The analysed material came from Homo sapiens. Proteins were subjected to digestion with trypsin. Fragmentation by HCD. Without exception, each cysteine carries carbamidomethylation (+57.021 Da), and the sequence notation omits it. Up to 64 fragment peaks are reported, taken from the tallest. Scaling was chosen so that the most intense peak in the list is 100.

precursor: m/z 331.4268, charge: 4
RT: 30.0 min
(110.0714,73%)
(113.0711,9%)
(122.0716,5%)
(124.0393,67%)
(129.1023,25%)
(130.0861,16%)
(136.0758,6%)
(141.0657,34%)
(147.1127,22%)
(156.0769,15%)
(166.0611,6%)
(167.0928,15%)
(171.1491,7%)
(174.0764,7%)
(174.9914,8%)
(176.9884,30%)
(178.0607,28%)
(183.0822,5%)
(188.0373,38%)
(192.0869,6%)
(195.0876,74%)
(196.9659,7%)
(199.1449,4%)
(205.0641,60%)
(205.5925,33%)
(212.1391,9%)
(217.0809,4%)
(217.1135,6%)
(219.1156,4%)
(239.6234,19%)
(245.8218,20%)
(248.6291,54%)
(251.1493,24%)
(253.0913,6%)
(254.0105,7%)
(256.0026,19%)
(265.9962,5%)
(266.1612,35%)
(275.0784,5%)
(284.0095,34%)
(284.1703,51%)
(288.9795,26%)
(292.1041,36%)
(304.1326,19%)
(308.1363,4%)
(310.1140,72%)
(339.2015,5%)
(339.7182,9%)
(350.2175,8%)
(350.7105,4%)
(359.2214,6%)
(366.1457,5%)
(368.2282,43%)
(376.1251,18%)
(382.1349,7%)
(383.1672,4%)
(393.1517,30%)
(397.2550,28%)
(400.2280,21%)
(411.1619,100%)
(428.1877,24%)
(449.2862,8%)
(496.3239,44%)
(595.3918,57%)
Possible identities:
1. GHDTIGM[Oxidation]VVIHK (confidence 99%)
PTMs: oxidation on M7; Elemental formula: C57H95N17O17S; Share of listed intensity explained: 60%; Backbone bonds with an ion: 9 of 11; Protein: N(4)-(beta-N-acetylglucosaminyl)-L-asparaginase (AGA, P20933); Order not fixed by the main ion series: G1-H2, G6-M7
Annotation:
(110.0714,73%) <imm H>
(113.0711,9%) <none>
(122.0716,5%) <none>
(124.0393,67%) <none>
(129.1023,25%) <y1-H2O>
(130.0861,16%) <y1-NH3>
(136.0758,6%) <none>
(141.0657,34%) <none>
(147.1127,22%) <y1>
(156.0769,15%) <none>
(166.0611,6%) <none>
(167.0928,15%) <a2>
(171.1491,7%) <internal VV-CO>
(174.0764,7%) <none>
(174.9914,8%) <none>
(176.9884,30%) <none>
(178.0607,28%) <none>
(183.0822,5%) <none>
(188.0373,38%) <none>
(192.0869,6%) <none>
(195.0876,74%) <b2>
(196.9659,7%) <none>
(199.1449,4%) <internal VV>
(205.0641,60%) <internal GM[Oxidation]>
(205.5925,33%) <none>
(212.1391,9%) <none>
(217.0809,4%) <internal DT>
(217.1135,6%) <none>
(219.1156,4%) <none>
(239.6234,19%) <none>
(245.8218,20%) <none>
(248.6291,54%) <none>
(251.1493,24%) <internal IH>
(253.0913,6%) <internal HD>
(254.0105,7%) <none>
(256.0026,19%) <none>
(265.9962,5%) <none>
(266.1612,35%) <y2-H2O>
(275.0784,5%) <none>
(284.0095,34%) <none>
(284.1703,51%) <y2>
(288.9795,26%) <none>
(292.1041,36%) <b3-H2O>
(304.1326,19%) <internal GM[Oxidation]V>
(308.1363,4%) <none>
(310.1140,72%) <b3>
(339.2015,5%) <none>
(339.7182,9%) <none>
(350.2175,8%) <internal VIH>
(350.7105,4%) <none>
(359.2214,6%) <none>
(366.1457,5%) <none>
(368.2282,43%) <y7-CH4SO++>
(376.1251,18%) <none>
(382.1349,7%) <none>
(383.1672,4%) <a4>
(393.1517,30%) <b4-H2O>
(397.2550,28%) <y3>
(400.2280,21%) <y7++>
(411.1619,100%) <b4>
(428.1877,24%) <none>
(449.2862,8%) <internal VVIH>
(496.3239,44%) <y4>
(595.3918,57%) <y5>